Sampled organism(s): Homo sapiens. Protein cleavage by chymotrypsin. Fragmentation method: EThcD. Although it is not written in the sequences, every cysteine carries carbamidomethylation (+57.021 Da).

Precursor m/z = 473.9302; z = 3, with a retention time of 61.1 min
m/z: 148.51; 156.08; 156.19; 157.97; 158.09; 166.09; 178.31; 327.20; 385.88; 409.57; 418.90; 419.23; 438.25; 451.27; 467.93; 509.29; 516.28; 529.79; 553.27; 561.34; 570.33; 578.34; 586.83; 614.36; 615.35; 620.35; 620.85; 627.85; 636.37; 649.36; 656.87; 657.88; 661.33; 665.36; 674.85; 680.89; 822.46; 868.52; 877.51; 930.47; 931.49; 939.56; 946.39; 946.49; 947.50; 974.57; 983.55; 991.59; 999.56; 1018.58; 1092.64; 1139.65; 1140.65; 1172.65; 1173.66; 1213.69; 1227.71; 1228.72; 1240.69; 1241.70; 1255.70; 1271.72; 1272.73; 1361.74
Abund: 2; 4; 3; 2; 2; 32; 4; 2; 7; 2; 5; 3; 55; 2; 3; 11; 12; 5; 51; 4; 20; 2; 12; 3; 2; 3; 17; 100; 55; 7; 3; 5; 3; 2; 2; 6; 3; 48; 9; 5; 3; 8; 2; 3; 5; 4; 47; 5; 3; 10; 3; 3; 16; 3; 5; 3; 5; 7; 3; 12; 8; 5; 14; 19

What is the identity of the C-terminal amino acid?
F, phenylalanine.

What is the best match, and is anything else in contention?
YTRDRLVPGPVF
Posterior probability: 99%
Runners-up: none in contention

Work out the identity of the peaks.
166.09 y1; 419.23 y4; 438.25 c3; 467.93 prec-H2O³⁺; 516.28 y5; 529.79 b9²⁺; 553.27 c4; 570.33 z10²⁺; 578.34 y10²⁺; 586.83 c10²⁺; 615.35 y6; 620.35 y11-NH3²⁺; 620.85 z11²⁺; 627.85 b11²⁺; 636.37 c11²⁺; 822.46 c6; 868.52 z8; 983.55 z9; 999.56 y9; 1018.58 c8; 1139.65 z10; 1140.65 z10+H; 1172.65 c10; 1240.69 z11; 1241.70 z11+H; 1271.72 c11

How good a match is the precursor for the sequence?
The error is +1.2 ppm, given a calculated m/z of 473.9296.

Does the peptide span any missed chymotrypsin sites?
2, namely after Y1 and L6.

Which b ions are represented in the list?
b9 and b11.

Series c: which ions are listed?
c3, c4, c6, c8, c10 and c11.